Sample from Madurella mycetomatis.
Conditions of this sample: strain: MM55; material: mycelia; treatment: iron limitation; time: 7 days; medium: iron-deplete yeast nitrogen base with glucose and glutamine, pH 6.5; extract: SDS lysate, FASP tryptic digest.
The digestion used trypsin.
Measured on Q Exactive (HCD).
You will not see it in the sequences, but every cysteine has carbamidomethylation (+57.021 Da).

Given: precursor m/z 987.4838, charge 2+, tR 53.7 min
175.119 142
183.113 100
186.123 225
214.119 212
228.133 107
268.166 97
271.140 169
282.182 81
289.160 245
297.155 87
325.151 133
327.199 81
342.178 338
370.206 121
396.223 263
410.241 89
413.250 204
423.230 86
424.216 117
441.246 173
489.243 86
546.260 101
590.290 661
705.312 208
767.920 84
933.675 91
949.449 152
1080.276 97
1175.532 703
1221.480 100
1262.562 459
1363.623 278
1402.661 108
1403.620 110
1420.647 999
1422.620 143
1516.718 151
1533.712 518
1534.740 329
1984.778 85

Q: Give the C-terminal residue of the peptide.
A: Arginine (R)

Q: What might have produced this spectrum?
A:
1. AGVNVLGTSPEMIDTAENR, probability 0.99

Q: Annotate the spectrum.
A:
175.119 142 y_1
183.113 100 unassigned
186.123 225 internal-VN-CO
214.119 212 internal-VN
228.133 107 b_3
268.166 97 unassigned
271.140 169 internal-GVN
282.182 81 unassigned
289.160 245 y_2
297.155 87 unassigned
325.151 133 b_4-NH3
327.199 81 unassigned
342.178 338 b_4
370.206 121 internal-GVNV
396.223 263 unassigned
410.241 89 unassigned
413.250 204 a_5
423.230 86 b_5-H2O
424.216 117 b_5-NH3
441.246 173 b_5
489.243 86 y_4
546.260 101 unassigned
590.290 661 y_5
705.312 208 y_6
767.920 84 unassigned
933.675 91 unassigned
949.449 152 y_8
1080.276 97 unassigned
1175.532 703 y_10
1221.480 100 unassigned
1262.562 459 y_11
1363.623 278 y_12
1402.661 108 unassigned
1403.620 110 y_13-NH3
1420.647 999 y_13
1422.620 143 unassigned
1516.718 151 y_14-NH3
1533.712 518 y_14
1534.740 329 unassigned
1984.778 85 unassigned

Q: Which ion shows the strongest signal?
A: m/z 1420.647 is labelled y_13, which refers to the last 13 residues (GTSPEMIDTAENR), charge 1+.

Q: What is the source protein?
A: Pyrimidine-specific carbamoyl phosphate synthase-aspartate carbamoyl transferase (MMYC01_201865, A0A175WE74), residues 1086 to 1104; it is shared, with other genes numbering 1.

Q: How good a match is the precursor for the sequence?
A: The calculated m/z comes out at 987.4835, for an error of +0.3 ppm.